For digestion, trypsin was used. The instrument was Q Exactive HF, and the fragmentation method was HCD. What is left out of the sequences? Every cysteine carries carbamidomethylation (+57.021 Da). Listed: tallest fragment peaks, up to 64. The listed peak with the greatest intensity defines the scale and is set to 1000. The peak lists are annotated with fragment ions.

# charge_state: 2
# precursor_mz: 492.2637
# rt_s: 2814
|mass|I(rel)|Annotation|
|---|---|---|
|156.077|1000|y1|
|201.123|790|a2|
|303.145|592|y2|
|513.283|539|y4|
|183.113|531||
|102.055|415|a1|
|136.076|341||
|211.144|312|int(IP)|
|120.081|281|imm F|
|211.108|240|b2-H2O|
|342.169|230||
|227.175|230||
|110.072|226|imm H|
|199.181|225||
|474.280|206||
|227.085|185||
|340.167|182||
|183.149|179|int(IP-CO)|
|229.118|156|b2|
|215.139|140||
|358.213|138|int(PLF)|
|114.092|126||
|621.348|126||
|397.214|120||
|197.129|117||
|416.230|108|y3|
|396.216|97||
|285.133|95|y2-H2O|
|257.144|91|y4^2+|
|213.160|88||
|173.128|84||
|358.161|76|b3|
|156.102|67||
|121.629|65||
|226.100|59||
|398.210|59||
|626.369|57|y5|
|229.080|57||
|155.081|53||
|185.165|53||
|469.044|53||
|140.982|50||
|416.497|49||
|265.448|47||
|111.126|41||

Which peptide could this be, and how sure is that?
  EVEIPLFH, 0.99

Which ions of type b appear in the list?
b2 and b3.

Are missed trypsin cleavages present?
None.

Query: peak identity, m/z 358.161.
m/z 358.161 is assigned as b3, that is, the first 3 residues (EVE), charge 1+.

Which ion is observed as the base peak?
You are looking at y1 at m/z 156.077, which corresponds to the last residue (H), charge 1+.